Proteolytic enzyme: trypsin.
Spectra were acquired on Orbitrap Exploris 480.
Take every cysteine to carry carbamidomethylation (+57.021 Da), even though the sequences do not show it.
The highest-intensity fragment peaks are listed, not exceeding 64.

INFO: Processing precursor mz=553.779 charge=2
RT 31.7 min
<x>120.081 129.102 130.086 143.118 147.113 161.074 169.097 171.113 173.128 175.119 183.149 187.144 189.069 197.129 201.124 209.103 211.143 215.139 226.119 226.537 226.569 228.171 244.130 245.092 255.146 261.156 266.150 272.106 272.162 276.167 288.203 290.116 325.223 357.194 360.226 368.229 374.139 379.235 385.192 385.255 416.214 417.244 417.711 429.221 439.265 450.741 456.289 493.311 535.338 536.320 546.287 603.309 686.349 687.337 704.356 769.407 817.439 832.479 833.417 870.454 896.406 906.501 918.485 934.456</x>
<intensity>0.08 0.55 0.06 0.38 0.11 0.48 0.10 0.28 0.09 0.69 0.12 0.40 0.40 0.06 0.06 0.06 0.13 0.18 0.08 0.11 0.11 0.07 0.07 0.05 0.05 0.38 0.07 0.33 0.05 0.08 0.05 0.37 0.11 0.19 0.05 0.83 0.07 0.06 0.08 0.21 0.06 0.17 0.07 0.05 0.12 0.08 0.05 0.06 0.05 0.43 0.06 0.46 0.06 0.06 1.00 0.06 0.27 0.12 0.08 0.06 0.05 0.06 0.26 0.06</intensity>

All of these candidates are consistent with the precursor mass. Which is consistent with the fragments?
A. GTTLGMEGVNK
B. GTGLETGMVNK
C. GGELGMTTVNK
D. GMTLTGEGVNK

Choice D (GMTLTGEGVNK). Matching the b and y ions to the spectrum gives 5 for A, 3 for B, 3 for C and 11 for D.

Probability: 0.99
What each peak is: 129.102 is y1-18 | 130.086 is y1-17 | 147.113 is y1 | 161.074 is a2 | 187.144 is int. TL-28 | 189.069 is b2 | 197.129 is int. TL-18 | 215.139 is int. TL | 244.130 is y2-17 | 261.156 is y2 | 272.106 is b3-18 | 272.162 is int. LTG | 290.116 is b3 | 360.226 is y3 | 385.192 is b4-18 | 417.244 is y4 | 450.741 is y9-18^2 | 546.287 is y5 | 603.309 is y6 | 686.349 is y7-18 | 704.356 is y7 | 817.439 is y8 | 918.485 is y9